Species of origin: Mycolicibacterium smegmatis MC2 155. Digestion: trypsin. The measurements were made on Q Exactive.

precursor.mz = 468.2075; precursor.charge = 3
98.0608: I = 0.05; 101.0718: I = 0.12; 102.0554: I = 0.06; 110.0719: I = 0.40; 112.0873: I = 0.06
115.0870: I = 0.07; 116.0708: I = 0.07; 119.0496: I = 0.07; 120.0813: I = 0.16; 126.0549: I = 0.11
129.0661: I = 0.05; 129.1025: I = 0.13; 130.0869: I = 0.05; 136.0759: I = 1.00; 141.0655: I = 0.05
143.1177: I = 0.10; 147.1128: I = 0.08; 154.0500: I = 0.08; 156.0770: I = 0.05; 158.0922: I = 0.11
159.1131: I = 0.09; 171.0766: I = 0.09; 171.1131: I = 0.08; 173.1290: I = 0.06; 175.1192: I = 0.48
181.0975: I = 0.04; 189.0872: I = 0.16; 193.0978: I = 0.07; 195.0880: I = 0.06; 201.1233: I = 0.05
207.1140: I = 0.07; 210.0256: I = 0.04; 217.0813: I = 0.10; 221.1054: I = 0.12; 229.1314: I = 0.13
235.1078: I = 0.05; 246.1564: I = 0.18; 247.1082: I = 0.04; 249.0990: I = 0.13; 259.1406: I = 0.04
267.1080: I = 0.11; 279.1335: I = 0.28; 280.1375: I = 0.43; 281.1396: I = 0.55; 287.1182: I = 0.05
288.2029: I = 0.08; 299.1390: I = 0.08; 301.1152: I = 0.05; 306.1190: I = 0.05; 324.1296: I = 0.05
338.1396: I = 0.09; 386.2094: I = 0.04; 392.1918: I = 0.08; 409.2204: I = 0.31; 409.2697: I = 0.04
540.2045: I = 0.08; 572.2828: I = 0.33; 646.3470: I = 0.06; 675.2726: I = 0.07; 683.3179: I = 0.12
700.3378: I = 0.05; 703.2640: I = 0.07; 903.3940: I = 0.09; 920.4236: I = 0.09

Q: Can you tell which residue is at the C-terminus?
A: That is arginine (R).

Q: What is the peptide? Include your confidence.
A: SEEHGYQYYAR, 99%

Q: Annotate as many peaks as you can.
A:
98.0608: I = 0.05 unassigned; 101.0718: I = 0.12 immonium Q; 102.0554: I = 0.06 immonium E; 110.0719: I = 0.40 immonium H; 112.0873: I = 0.06 immonium R-NH3
115.0870: I = 0.07 unassigned; 116.0708: I = 0.07 unassigned; 119.0496: I = 0.07 unassigned; 120.0813: I = 0.16 unassigned; 126.0549: I = 0.11 unassigned
129.0661: I = 0.05 unassigned; 129.1025: I = 0.13 unassigned; 130.0869: I = 0.05 unassigned; 136.0759: I = 1.00 immonium Y; 141.0655: I = 0.05 unassigned
143.1177: I = 0.10 unassigned; 147.1128: I = 0.08 unassigned; 154.0500: I = 0.08 unassigned; 156.0770: I = 0.05 unassigned; 158.0922: I = 0.11 y1-NH3
159.1131: I = 0.09 unassigned; 171.0766: I = 0.09 unassigned; 171.1131: I = 0.08 unassigned; 173.1290: I = 0.06 unassigned; 175.1192: I = 0.48 y1
181.0975: I = 0.04 unassigned; 189.0872: I = 0.16 a2; 193.0978: I = 0.07 unassigned; 195.0880: I = 0.06 internal HG; 201.1233: I = 0.05 unassigned
207.1140: I = 0.07 internal YA-CO; 210.0256: I = 0.04 unassigned; 217.0813: I = 0.10 b2; 221.1054: I = 0.12 unassigned; 229.1314: I = 0.13 y2-NH3
235.1078: I = 0.05 internal YA; 246.1564: I = 0.18 y2; 247.1082: I = 0.04 unassigned; 249.0990: I = 0.13 internal EH-H2O; 259.1406: I = 0.04 unassigned
267.1080: I = 0.11 internal EH; 279.1335: I = 0.28 unassigned; 280.1375: I = 0.43 unassigned; 281.1396: I = 0.55 unassigned; 287.1182: I = 0.05 unassigned
288.2029: I = 0.08 unassigned; 299.1390: I = 0.08 unassigned; 301.1152: I = 0.05 unassigned; 306.1190: I = 0.05 internal EHG-H2O; 324.1296: I = 0.05 internal EHG
338.1396: I = 0.09 unassigned; 386.2094: I = 0.04 unassigned; 392.1918: I = 0.08 y3-NH3; 409.2204: I = 0.31 y3; 409.2697: I = 0.04 unassigned
540.2045: I = 0.08 b5; 572.2828: I = 0.33 y4; 646.3470: I = 0.06 unassigned; 675.2726: I = 0.07 a6; 683.3179: I = 0.12 y5-NH3
700.3378: I = 0.05 y5; 703.2640: I = 0.07 b6; 903.3940: I = 0.09 y7-NH3; 920.4236: I = 0.09 y7

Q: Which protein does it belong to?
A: Conserved membrane protein (MSMEI_0310, I7G1K3), residues 269 to 279.

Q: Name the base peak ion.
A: The peak at m/z 136.0759 belongs to immonium Y, i.e. the immonium ion of tyrosine.